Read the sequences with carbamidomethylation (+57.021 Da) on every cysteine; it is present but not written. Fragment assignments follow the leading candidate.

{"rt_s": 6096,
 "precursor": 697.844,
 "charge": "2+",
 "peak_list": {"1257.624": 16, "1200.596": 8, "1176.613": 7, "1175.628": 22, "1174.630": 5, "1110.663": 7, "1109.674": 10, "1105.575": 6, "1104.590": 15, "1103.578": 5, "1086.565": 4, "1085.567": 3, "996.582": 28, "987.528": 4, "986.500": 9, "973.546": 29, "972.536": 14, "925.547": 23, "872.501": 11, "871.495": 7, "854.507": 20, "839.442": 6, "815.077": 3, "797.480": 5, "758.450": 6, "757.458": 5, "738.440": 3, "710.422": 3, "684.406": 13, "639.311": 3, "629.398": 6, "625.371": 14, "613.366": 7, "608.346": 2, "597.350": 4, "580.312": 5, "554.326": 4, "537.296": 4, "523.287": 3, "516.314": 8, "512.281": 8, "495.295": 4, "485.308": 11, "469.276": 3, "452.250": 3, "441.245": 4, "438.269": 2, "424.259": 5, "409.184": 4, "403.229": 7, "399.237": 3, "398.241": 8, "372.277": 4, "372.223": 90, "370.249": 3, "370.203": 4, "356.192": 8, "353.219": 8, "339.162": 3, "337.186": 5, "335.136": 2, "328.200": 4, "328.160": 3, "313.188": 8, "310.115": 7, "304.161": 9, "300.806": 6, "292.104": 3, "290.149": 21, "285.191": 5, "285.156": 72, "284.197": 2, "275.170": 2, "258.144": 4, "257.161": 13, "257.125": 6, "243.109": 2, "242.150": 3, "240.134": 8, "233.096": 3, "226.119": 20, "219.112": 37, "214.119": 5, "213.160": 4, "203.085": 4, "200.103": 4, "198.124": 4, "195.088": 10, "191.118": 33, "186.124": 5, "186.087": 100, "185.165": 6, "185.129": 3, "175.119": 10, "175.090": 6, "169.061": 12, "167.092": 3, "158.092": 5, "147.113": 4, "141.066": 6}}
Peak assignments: 175.119: y1 | 839.442: y7 | 986.500: y8 | 1085.567: y9 | 1200.596: y10 | 1257.624: y11 | 195.088: b2 | 310.115: b3 | 409.184: b4 | 158.092: y1-NH3 | 292.104: b3-H2O | 167.092: a2 | 1086.565: y9 isotope
Proposed peptide: HGDVFTVYFGPR
Confidence: 0.70

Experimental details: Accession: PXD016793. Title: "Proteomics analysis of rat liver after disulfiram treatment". In terms of species, the sample is from Rattus norvegicus. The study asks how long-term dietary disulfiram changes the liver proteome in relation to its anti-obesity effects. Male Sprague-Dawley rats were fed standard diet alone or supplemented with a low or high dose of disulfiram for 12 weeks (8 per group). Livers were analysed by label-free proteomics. Recorded for this sample: strain: Sprague-Dawley; material: liver; treatment: disulfiram; dose: 100 mg/kg body weight; medium: standard diet; time: 12 weeks. The enzyme used for digestion was trypsin. The peptide ions were fragmented by HCD; the mass spectrometer was Q Exactive.